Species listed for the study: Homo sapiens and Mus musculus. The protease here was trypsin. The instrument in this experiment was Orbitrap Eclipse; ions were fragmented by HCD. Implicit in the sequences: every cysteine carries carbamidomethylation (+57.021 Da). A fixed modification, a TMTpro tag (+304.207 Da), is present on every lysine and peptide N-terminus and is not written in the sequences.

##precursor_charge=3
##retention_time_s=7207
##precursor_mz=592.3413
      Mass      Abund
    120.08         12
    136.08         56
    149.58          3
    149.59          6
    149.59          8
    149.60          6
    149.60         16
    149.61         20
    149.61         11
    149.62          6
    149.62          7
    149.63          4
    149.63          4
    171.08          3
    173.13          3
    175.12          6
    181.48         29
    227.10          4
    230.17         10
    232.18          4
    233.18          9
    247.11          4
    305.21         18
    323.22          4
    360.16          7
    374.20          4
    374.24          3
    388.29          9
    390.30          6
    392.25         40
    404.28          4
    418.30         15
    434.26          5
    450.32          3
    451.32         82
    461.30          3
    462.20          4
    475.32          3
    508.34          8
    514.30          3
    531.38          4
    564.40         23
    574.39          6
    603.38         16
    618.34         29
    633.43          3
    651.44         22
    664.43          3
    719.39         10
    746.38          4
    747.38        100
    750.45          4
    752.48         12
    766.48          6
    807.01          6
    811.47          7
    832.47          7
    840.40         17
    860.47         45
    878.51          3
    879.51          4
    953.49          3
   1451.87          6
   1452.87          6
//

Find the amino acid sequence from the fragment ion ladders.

The precursor ion (m/z 592.3413, charge 3+) has a neutral mass of 1774.002 Da.

y ladder (C-terminus first), start = water + proton (19.018):
y1 451.32: +432.30 = K(+304.21)
y2 564.40: +113.08 = L/I
y3 651.44: +87.04 = S
y4 752.48: +101.04 = T
Whole peptide (MH+) minus the last y ion: 1022.53 = unidentified residues

Reading the b ions from the N-terminus, with a proton (1.007) as the start:
b1 392.25: +391.24 = S with the terminal +304.21
b3 618.34: +226.09 = possibly E + P
b4 747.38: +129.04 = E
b5 860.47: +113.09 = L/I

Across the two ladders, b 860.47 to the complement of y 752.48: 163.07 = Y

From these steps alone: S{226.09}ELYTSLK. Mass does not tell L from I, so L stands for either.

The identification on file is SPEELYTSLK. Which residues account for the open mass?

The gap of 226.09 is PE, calculated 226.095.
Its calculated mass is 1774.001 Da, and the precursor gives 1774.002.

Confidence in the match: firm, 99%
Interpreted peaks: 451.32: y1, 564.40: y2, 651.44: y3, 752.48: y4, 392.25: b1, 618.34: b3, 747.38: b4, 860.47: b5, 633.43: y3-H2O, 461.30: a2, 719.39: a4, 832.47: a5, 227.10: int. PE, 136.08: Y immonium, 305.21: cleaved tag